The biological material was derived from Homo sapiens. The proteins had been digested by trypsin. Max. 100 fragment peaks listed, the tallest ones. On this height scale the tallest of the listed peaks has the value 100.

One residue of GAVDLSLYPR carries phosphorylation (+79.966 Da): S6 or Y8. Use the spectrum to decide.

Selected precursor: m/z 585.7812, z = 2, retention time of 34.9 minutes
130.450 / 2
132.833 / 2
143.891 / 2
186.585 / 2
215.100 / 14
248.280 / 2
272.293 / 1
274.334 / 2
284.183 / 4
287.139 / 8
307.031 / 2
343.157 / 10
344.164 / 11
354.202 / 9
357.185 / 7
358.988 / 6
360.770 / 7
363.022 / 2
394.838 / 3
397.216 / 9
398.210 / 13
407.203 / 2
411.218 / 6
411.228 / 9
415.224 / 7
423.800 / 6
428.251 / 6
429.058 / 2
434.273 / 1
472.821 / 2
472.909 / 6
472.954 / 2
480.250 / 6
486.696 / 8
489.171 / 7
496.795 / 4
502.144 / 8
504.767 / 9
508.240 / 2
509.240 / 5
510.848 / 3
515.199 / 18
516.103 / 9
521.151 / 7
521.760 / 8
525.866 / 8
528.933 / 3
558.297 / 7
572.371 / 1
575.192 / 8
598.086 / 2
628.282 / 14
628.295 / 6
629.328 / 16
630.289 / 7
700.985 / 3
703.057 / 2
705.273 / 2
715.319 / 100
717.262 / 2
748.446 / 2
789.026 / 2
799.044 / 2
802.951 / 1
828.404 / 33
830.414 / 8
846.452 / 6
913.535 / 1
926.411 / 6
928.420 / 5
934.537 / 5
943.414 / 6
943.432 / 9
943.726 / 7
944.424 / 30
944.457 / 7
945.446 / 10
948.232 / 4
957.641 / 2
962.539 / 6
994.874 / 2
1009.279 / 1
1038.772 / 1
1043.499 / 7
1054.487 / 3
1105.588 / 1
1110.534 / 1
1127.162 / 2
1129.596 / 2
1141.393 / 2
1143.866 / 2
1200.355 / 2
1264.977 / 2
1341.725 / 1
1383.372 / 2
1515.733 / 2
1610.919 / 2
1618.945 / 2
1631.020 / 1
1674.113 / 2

The ions y3 at 515.199 and y4 at 628.282 fit Y8 and not S6. The location is Y8: GAVDLSLY(ph)PR.

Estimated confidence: very high
Ions assigned:
y3	515.199
y4	628.282
y5	715.319
y6	828.404
y7	943.432
y8^2+	521.760
b4	343.157
y7-17	926.411